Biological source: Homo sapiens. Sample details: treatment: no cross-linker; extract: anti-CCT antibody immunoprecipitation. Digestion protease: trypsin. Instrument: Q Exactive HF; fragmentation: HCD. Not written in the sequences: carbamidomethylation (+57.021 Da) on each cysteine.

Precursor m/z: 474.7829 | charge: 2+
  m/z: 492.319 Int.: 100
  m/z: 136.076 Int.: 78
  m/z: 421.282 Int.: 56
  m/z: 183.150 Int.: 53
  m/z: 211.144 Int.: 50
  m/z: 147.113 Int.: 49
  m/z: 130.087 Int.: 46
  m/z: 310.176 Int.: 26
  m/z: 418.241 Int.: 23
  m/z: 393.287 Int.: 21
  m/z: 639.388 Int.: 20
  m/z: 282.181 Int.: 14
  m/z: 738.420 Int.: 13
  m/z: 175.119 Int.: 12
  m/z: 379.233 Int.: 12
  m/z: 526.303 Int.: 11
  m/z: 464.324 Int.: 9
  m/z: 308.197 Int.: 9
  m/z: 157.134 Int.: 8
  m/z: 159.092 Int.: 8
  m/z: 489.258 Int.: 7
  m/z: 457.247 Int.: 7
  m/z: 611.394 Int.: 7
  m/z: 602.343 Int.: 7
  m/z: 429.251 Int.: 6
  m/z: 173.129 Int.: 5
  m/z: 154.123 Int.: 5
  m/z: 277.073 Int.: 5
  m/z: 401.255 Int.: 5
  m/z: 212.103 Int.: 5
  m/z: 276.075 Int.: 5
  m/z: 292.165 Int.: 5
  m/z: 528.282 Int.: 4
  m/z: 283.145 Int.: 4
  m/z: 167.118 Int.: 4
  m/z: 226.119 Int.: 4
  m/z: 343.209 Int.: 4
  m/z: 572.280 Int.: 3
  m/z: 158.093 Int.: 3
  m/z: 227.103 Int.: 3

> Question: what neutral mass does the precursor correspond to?
947.551 Da, which is the difference m/z − 1.00728 multiplied by 2.

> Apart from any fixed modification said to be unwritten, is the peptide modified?
No modifications to list.

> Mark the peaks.
147.11 = y1 +K, 310.18 = y2 +Y, 457.25 = y3 +F, 738.42 = y6 +PAL, 418.24 = y7^2+ +P, 211.14 = b2 +IP, 308.20 = b3 +P, 379.23 = b4 +A, 492.32 = b5 +L, 639.39 = b6 +F, 130.09 = y1-NH3, 292.17 = y2-H2O, 183.15 = a2, 464.32 = a5, 611.39 = a6, 282.18 = internal PAL, 429.25 = internal PALF, 526.30 = internal PPALF, 136.08 = imm. Y

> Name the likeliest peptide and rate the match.
IPPALFYK
Estimated probability: 99%

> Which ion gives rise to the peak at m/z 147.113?
mz=147.113; ion=y1; description=the last residue (K), charge 1+